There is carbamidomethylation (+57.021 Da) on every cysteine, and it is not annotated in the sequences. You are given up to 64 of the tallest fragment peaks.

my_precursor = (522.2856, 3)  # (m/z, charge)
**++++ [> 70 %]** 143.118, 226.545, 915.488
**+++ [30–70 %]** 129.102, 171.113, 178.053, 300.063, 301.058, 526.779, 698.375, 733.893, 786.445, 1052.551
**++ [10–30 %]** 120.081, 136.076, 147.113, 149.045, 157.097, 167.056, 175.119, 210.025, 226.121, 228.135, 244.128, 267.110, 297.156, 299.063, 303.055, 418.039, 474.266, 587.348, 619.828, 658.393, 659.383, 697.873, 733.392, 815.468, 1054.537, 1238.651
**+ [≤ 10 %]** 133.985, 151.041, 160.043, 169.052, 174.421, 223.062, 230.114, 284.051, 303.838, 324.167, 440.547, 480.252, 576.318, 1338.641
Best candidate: VAGVSVHQ[Deamidated]QAIEVAR 98%
Formula: C67H113N21O22; Calculated monoisotopic mass: 1563.8369 Da; Mass error: -1.2 ppm; Backbone bonds with an ion: 12 of 14; Protein match: Peptidase A1 domain-containing protein (FOMPIDRAFT_1145956, S8E851); Location: 104-118; Measured neutral mass: 1563.835 Da; Stretches of unproven order: E12-A14
Peaks accounted for: 175.119 [y(1)]; 474.266 [y(4)]; 587.348 [y(5)]; 658.393 [y(6)]; 786.445 [y(7)]; 915.488 [y(8)]; 1052.551 [y(9)]; 526.779 [y(9)²⁺]; 576.318 [y(10)²⁺]; 1238.651 [y(11)]; 619.828 [y(11)²⁺]; 697.873 [y(13)²⁺]; 733.392 [y(14)²⁺]; 171.113 [b(2)]; 228.135 [b(3)]; 143.118 [a(2)]; 129.102 [internal-GV-CO]; 157.097 [internal-GV]; 226.121 [internal-GVS-H2O]; 244.128 [internal-GVS]; 267.110 [internal-HQ[Deamidated]]; 324.167 [internal-SVH]; 698.375 [y(13)²⁺ 13C]; 733.893 [y(14)²⁺ 13C]

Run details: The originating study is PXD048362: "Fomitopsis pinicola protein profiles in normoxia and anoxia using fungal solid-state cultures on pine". The material is from Fomitopsis pinicola. The peptides come from proteins digested with trypsin. Data were collected on Orbitrap Exploris 480.